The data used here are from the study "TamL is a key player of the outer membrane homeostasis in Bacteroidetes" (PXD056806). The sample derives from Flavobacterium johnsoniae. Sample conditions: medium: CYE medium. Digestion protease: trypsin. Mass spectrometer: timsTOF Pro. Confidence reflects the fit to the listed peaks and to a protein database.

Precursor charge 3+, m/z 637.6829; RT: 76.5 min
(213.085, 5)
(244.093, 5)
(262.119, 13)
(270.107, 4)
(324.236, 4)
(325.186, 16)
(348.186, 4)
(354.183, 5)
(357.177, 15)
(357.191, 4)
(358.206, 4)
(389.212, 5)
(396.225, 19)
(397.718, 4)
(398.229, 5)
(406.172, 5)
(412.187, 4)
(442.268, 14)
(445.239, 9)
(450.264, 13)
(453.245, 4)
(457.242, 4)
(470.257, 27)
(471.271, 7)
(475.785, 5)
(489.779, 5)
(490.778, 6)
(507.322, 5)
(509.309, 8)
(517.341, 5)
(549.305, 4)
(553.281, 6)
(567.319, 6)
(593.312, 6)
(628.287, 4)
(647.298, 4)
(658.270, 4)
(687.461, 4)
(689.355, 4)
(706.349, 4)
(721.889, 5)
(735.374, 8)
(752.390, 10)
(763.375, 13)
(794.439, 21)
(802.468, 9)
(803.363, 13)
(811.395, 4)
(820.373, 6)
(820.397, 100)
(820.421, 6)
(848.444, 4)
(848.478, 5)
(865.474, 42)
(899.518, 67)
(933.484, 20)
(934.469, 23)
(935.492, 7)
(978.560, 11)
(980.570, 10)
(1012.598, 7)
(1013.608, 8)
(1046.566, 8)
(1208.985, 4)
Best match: LENIPINAIIGGNFSNPK
Conf.: secure
Mods: none; Elemental formula: C86H139N23O26; Calculated monoisotopic mass: 1910.0262 Da; Mass error: +0.4 ppm; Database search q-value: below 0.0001; Organism: Flavobacterium johnsoniae; Neutral mass: 1910.027 Da; Order not fixed by the main ion series: L1-N3, I6-N7, N13-F14, N16-K18
Annotated peaks: 358.21 [y3], 445.24 [y4], 706.35 [y6], 763.38 [y7], 820.40 [y8], 933.48 [y9], 1046.57 [y10], 357.18 [b3], 470.26 [b4], 567.32 [b5], 794.44 [b7], 865.47 [b8], 978.56 [b9], 803.36 [y8-NH3], 549.31 [b5-H2O], 848.44 [b8-NH3], 442.27 [a4], 244.09 [internal-EN], 262.12 [internal-NF], 325.19 [internal-NIP], 396.23 [internal-PINA], 406.17 [internal-GNFS], 509.31 [internal-PINAI]